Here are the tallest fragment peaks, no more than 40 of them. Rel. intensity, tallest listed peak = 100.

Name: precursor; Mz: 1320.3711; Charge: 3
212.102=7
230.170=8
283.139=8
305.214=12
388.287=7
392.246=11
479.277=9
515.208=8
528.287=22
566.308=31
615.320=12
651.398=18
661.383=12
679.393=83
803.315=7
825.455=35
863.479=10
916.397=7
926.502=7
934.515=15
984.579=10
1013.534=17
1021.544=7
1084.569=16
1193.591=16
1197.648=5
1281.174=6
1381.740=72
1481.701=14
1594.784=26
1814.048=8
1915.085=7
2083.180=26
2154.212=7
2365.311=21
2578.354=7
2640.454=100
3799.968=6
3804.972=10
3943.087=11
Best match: [TMTpro]-SSSLPSASGDSSNLPNAPATK[TMTpro]PSIASTPLSPQAGR [near certain]
Mods: a TMTpro tag on the N-terminus and a TMTpro tag on K21 | Formula: C156[13C]14H282N44[15N]4O59 | Matched intensity: 77% | Bonds covered: 22 of 34 | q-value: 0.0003 | Precursor neutral mass: 3958.091 Da | Stretches of unproven order: P5-S6, G9-D10, S11-N13, P15-N16, P18-A19, P22-S23, P28-L29, P31-R35
Labelled peaks:
- 679.393: b_4
- 1381.740: y_14
- 825.455: y_8
- 566.308: b_3
- 1594.784: b_14
- 2083.180: y_18
- 528.287: y_5
- 2365.311: y_21
- 651.398: a_4
- 1013.534: y_10
- 1193.591: b_10
- 1084.569: y_11
- 934.515: b_7
- 1481.701: b_13
- 615.320: y_6
- 661.383: b_4-H2O
- 305.214: cleaved tag
- 392.246: b_1
- 863.479: b_6
- 479.277: b_2
- 1814.048: y_15
- 283.139: PNA internal
- 515.208: PSASGD internal
- 2154.212: y_19
- 1915.085: y_16
- 1021.544: b_8
- 926.502: y_9
- 212.102: PN internal
- 2578.354: b_21
- 1281.174: b_21-NH3(2+)
- 1197.648: y_12

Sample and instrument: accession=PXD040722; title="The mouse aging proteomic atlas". The sample was taken from Mus musculus. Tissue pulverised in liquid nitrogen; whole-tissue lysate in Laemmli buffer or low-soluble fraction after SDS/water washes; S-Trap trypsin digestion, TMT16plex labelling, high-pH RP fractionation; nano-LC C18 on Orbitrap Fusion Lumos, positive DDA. Recorded for this sample: strain: C57BL/6J; genotype: wild type; mixed in run: ages 6, 15, 24 and 30 months. Enzyme: trypsin. MS used: Orbitrap Fusion Lumos.